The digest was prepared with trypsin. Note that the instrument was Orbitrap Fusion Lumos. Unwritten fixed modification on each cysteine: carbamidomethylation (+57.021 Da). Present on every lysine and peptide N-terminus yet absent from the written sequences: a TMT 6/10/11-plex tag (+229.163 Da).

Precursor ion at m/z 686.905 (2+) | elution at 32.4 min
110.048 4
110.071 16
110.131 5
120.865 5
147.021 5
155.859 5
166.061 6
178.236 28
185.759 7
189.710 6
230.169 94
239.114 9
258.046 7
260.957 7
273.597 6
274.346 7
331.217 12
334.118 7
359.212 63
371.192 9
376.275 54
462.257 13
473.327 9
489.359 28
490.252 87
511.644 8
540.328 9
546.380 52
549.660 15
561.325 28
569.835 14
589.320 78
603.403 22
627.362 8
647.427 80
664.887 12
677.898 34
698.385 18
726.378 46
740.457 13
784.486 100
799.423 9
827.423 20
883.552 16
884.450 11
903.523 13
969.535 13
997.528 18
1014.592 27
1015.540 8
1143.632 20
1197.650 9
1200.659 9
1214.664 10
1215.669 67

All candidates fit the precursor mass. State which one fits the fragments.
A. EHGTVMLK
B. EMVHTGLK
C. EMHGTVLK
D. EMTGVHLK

B: EMVHTGLK. Looking at matched b and y ions, we get 6 for A, 14 for B, 8 for C and 8 for D.

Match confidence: 99%
Peaks accounted for:
110.071	imm(H)
230.169	whole tag
239.114	HT internal
331.217	a1
359.212	b1
376.275	y1
462.257	a2
489.359	y2
490.252	b2
546.380	y3
561.325	a3
589.320	b3
647.427	y4
677.898	prec-H2O²⁺
698.385	a4
726.378	b4
784.486	y5
827.423	b5
883.552	y6
884.450	b6
969.535	a7
997.528	b7
1014.592	y7